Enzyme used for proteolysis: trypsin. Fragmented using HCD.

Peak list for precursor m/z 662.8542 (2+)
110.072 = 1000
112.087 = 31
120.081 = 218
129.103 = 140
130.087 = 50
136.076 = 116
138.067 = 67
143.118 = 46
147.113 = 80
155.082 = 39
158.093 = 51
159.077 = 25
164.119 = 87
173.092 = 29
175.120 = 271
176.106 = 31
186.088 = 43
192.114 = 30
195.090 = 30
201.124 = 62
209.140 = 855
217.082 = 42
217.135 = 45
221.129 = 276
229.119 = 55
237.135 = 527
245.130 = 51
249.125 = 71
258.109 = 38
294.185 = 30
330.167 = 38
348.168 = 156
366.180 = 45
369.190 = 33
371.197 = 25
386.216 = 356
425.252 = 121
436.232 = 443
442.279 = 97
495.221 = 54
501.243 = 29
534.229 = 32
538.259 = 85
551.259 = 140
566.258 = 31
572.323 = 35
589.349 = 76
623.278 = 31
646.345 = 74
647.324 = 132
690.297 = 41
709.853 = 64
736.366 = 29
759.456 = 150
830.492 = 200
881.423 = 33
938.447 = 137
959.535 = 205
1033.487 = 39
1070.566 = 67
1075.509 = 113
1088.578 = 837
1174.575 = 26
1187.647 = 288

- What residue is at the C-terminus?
  Arginine (R)

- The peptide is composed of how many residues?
  12 residues.

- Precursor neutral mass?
  1323.694 Da; that is (m/z − 1.00728) times 2.

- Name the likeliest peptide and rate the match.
  HVEEAGIFPGLR
Confidence: almost certain

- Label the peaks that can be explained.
  175.120 [y1], 442.279 [y4], 589.349 [y5], 759.456 [y7], 830.492 [y8], 959.535 [y9], 1088.578 [y10], 1187.647 [y11], 237.135 [b2], 366.180 [b3], 495.221 [b4], 566.258 [b5], 623.278 [b6], 736.366 [b7], 158.093 [y1-NH3], 425.252 [y4-NH3], 572.323 [y5-NH3], 1070.566 [y10-H2O], 348.168 [b3-H2O], 209.140 [a2], 155.082 [internal PG], 201.124 [internal VE-CO], 217.135 [internal FP-CO], 229.119 [internal VE], 245.130 [internal FP], 258.109 [internal EAG], 371.197 [internal EAGI], 110.072 [immonium H], 112.087 [immonium R-NH3], 120.081 [immonium F]

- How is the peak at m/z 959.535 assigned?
  That peak, m/z 959.535, is y9: the last 9 residues (EAGIFPGLR), charge 1+.

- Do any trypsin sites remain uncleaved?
  No, none.